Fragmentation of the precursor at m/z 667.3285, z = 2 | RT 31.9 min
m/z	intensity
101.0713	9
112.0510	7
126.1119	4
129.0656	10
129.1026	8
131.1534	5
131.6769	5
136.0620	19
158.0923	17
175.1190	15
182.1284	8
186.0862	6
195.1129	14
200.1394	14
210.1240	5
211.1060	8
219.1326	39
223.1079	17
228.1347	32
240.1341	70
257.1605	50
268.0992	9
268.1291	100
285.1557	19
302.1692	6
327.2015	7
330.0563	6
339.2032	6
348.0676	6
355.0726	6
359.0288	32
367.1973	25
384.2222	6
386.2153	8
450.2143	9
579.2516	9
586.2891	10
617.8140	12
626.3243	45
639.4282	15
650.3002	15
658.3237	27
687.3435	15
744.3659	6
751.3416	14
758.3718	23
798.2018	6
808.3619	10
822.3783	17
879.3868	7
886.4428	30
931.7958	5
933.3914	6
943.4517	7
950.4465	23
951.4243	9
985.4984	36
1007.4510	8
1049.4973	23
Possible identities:
1) [+57.0215]-QVVQATAEQM[+15.9949]R | likely
Precursor neutral mass: 1332.642 Da
Matched peaks:
m/z 268.13: b2-NH3
m/z 257.16: a2
m/z 886.44: y8-CH4SO
m/z 658.32: p-H2O 2+
m/z 367.20: b3-NH3
m/z 1049.50: y9
m/z 950.45: y8
m/z 285.16: b2
m/z 822.38: y7
m/z 158.09: a1
m/z 687.34: y6-CH4SO
m/z 175.12: y1
m/z 650.30: y5
m/z 751.34: y6
m/z 101.07: immonium Q
m/z 450.21: y3
m/z 579.25: y4
m/z 386.22: y3-CH4SO
m/z 327.20: int VVQ
m/z 384.22: b3
m/z 933.39: y8-NH3
m/z 186.09: b1

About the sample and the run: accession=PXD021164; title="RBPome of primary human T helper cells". Material from Homo sapiens was analysed. Sample details: material: CD4+ T helper cells (TH0 culture); treatment: UV crosslinking; extract: oligo-dT RNA interactome capture eluate, RNase treated. Digestion enzyme: trypsin. Run on Q Exactive HF, fragmented with HCD.